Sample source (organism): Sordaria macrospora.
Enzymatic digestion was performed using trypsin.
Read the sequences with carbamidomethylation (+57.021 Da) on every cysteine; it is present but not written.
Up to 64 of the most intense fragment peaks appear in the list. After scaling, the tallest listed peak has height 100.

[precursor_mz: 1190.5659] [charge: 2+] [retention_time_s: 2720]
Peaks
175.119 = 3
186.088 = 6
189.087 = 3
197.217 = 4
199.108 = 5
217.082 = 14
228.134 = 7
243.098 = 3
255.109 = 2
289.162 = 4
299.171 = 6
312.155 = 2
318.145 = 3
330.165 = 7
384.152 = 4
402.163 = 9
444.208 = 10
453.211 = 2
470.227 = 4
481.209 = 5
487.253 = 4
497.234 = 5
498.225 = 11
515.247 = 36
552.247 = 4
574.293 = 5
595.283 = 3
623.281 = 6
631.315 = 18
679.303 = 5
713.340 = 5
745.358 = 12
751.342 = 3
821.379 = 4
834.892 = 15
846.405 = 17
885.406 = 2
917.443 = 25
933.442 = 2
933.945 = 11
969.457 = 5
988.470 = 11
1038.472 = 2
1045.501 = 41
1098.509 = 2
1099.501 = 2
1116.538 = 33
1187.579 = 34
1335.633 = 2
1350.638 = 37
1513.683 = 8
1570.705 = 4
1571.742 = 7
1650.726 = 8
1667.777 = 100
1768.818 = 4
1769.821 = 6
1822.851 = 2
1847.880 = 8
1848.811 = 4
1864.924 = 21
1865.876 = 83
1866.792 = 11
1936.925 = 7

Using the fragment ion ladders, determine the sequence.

The precursor ion (m/z 1190.5659, charge 2+) has a neutral mass of 2379.117 Da.

From a start of water plus a proton (19.018), the y ions read from the C-terminal end:
y1 175.119: +156.101 = R
y2 289.162: +114.043 = N
y(n) 574.293: +285.131 = a gap that fits E + R, or V + W (order open)
y(n) 631.315: +57.022 = G
y(n) 745.358: +114.043 = N
y(n) 846.405: +101.047 = T
y(n) 917.443: +71.038 = A
y(n) 988.470: +71.027 = A
y(n) 1045.501: +57.031 = G
y(n) 1116.538: +71.037 = A
y(n) 1187.579: +71.041 = A
y(n) 1350.638: +163.059 = Y
y(n) 1667.777: +317.139 = a gap that fits M + W (order open)
y(n) 1768.818: +101.041 = T
y(n) 1865.876: +97.058 = P
y(n) 1936.925: +71.049 = A
Step from the last y ion to MH+: 443.20 = an open gap

b ladder from the N-terminus, baseline proton = 1.007:
b2 217.082: +216.075 = a gap that fits D + T, or E + S (order open)
b3 330.165: +113.083 = L/I
b4 444.208: +114.043 = N
b5 515.247: +71.039 = A
b7 713.340: +198.093 = a gap that fits P + T (order open)

These singly charged ions give only part of the sequence: (216.075 Da)LNAPT(317.139 Da)YAAGAATNG(285.131 Da)NR. Leu and Ile weigh the same, so both are written L.

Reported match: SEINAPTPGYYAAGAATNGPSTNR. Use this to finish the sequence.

The gap of 216.075 is SE, calculated 216.075.
The gap of 317.139 is PGY, calculated 317.138.
The gap of 285.131 is PST, calculated 285.132.
Calculated mass 2379.109 Da; observed 2379.117 Da.

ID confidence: very high
Interpreted peaks: 175.119 y1; 186.088 int(NA); 189.087 a2; 199.108 int(PT); 217.082 b2; 228.134 int(IN); 289.162 y2; 299.171 int(INA); 312.155 b3-H2O; 318.145 int(PGY); 330.165 b3; 384.152 int(GYY); 444.208 b4; 481.209 int(PGYY); 487.253 a5; 497.234 b5-H2O; 515.247 b5; 552.247 int(PGYYA); 574.293 y5; 623.281 int(PGYYAA); 631.315 y6; 679.303 int(PTPGYY); 713.340 b7; 745.358 y7; 846.405 y8; 917.443 y9; 933.442 y19 2+; 988.470 y10; 1045.501 y11; 1099.501 y12-NH3; 1116.538 y12; 1187.579 y13; 1350.638 y14; 1667.777 y17; 1768.818 y18; 1769.821 y18 13C; 1847.880 y19-H2O; 1865.876 y19; 1936.925 y20